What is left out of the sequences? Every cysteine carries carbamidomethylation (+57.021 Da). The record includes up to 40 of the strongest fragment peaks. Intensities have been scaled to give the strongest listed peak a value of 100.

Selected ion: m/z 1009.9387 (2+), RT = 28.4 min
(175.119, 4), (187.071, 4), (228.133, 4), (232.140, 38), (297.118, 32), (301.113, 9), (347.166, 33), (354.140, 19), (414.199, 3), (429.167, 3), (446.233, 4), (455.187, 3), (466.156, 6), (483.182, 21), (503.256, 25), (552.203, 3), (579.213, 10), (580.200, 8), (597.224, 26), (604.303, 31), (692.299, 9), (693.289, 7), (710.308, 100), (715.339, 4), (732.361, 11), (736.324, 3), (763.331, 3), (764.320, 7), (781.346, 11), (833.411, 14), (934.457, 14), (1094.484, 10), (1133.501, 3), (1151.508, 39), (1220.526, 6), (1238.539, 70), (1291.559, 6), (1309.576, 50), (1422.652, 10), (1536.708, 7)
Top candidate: [-17.0265]-QGQGENLASGCTTQTGVDGR (prob. 0.90)
Monoisotopic mass: 2017.8759 Da
Error: -6.5 ppm
Bonds covered: 17 of 19
Measured neutral mass: 2017.863 Da
Residues the ladder does not order: Q1-Q3
Labelled peaks:
- 175.119: y(1) +R
- 232.140: y(2) +G
- 347.166: y(3) +D
- 446.233: y(4) +V
- 503.256: y(5) +G
- 604.303: y(6) +T
- 732.361: y(7) +Q
- 833.411: y(8) +T
- 934.457: y(9) +T
- 1094.484: y(10) +C
- 1151.508: y(11) +G
- 1238.539: y(12) +S
- 1309.576: y(13) +A
- 1422.652: y(14) +L
- 1536.708: y(15) +N
- 297.118: b(3) +[-17.0265]-QGQ
- 354.140: b(4) +G
- 483.182: b(5) +E
- 597.224: b(6) +N
- 710.308: b(7) +L
- 781.346: b(8) +A
- 715.339: y(7)-NH3
- 1133.501: y(11)-H2O
- 1220.526: y(12)-H2O
- 1291.559: y(13)-H2O
- 466.156: b(5)-NH3
- 579.213: b(6)-H2O
- 580.200: b(6)-NH3
- 692.299: b(7)-H2O
- 763.331: b(8)-H2O
- 764.320: b(8)-NH3
- 455.187: a(5)
- 187.071: internal-GE
- 228.133: internal-NL
- 301.113: internal-GEN
- 414.199: internal-GENL

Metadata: Proteolytic enzyme: trypsin. Peptide fragmentation: HCD.